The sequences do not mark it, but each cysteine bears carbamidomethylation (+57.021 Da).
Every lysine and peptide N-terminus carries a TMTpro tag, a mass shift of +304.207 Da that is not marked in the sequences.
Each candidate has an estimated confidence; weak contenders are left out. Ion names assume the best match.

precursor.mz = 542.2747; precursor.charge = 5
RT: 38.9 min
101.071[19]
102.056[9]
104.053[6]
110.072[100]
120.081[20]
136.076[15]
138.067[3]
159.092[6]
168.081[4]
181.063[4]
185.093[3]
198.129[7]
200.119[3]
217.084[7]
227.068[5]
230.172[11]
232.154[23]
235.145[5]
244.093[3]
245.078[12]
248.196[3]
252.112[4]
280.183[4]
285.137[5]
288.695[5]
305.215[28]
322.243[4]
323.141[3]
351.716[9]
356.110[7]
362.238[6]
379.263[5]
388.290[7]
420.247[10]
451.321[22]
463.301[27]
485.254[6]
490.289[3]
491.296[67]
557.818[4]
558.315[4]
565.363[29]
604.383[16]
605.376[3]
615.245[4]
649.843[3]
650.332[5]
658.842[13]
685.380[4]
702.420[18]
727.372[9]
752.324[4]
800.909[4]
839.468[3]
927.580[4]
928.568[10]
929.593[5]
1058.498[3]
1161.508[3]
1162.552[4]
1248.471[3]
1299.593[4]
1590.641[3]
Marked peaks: Imm-H = 110.072, b1 = 491.296, y2 = 565.363, tag ion = 305.215, a1 = 463.301, y1 = 451.321, Imm-F = 120.081, Imm-Q = 101.071, y3 = 702.420, b2 = 604.383, y8++ = 658.842, internal-DE = 245.078, y4++ = 420.247, Imm-E = 102.056, y3++ = 351.716, y9++ = 727.372, internal-DE-CO = 217.084, Imm-M = 104.053, Imm-W = 159.092, y9+++ = 485.254, internal-DE-H2O = 227.068, internal-FH = 285.137, y8-NH3++ = 650.332, y10++ = 800.909, internal-HN = 252.112, y6++ isotope = 558.315, y6++ = 557.818, y4 = 839.468, y8-H2O++ = 649.843, internal-QD = 244.093
Interpretation: WLQDEMFHSDFQHHNK
ID confidence: near certain, 99%
Modified residues: only the fixed ones
Molecular formula: C110[13C]14H177N29[15N]4O33S
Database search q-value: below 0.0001
Protein's organism: Mus musculus
Measured neutral mass: 2706.337 Da

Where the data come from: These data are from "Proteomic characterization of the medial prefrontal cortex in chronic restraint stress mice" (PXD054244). The sample originates from Mus musculus. Experimental condition: material: medial prefrontal cortex. enzyme=trypsin. These spectra were measured on Orbitrap Fusion Lumos.